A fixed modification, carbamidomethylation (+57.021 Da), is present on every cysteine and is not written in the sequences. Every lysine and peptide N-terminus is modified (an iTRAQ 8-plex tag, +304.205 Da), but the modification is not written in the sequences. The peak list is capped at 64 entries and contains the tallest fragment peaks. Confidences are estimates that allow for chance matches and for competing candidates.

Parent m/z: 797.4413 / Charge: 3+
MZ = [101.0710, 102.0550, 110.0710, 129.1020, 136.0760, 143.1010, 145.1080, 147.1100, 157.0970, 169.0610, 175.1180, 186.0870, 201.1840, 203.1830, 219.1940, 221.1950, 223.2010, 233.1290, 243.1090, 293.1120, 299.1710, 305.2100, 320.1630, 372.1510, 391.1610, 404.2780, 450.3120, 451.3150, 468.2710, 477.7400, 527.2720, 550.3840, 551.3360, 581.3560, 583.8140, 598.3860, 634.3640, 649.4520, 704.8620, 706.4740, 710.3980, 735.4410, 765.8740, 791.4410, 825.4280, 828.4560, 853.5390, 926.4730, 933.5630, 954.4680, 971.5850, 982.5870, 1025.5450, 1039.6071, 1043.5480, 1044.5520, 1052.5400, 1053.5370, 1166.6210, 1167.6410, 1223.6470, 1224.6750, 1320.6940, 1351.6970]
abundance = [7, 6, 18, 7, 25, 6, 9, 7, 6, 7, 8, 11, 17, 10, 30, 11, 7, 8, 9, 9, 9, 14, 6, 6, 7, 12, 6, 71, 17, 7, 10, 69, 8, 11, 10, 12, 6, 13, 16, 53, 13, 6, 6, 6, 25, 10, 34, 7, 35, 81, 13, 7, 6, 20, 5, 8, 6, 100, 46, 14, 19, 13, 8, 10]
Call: YLEDEVLGQGEFGVVK (confidence 0.99)
Elemental formula: C95[13C]14H172N24[15N]2O33
Calculated mass: 2389.2991 Da
Mass error: +1.3 ppm
Matched intensity: 67%
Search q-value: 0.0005
Source protein: Protein kinase domain-containing protein (PTTT1_LOCUS20182, A0A8J9S860)
Taxon: Phaeodactylum tricornutum
Order taken from the database: none
Fragment matches: 101.0710 imm. Q; 102.0550 imm. E; 129.1020 GV-CO internal; 136.0760 imm. Y; 157.0970 GV internal; 186.0870 GQ internal; 243.1090 GQG internal; 299.1710 LGQ internal; 305.2100 cleaved tag; 372.1510 GQGE internal; 391.1610 GEFG internal; 451.3150 y1; 468.2710 b1; 550.3840 y2; 581.3560 b2; 649.4520 y3; 706.4740 y4; 710.3980 b3; 791.4410 precursor-H2O(3+); 825.4280 b4; 853.5390 y5; 926.4730 a5; 954.4680 b5; 982.5870 y6; 1025.5450 a6; 1039.6071 y7; 1053.5370 b6; 1166.6210 b7; 1223.6470 b8; 1224.6750 y9; 1351.6970 b9

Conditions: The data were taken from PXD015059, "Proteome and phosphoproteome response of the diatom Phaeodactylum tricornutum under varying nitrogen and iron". The sample comes from Phaeodactylum tricornutum. Conditions of this sample: material: cells. Digestion of the proteins employed trypsin. MS/MS acquired on LTQ Orbitrap Velos.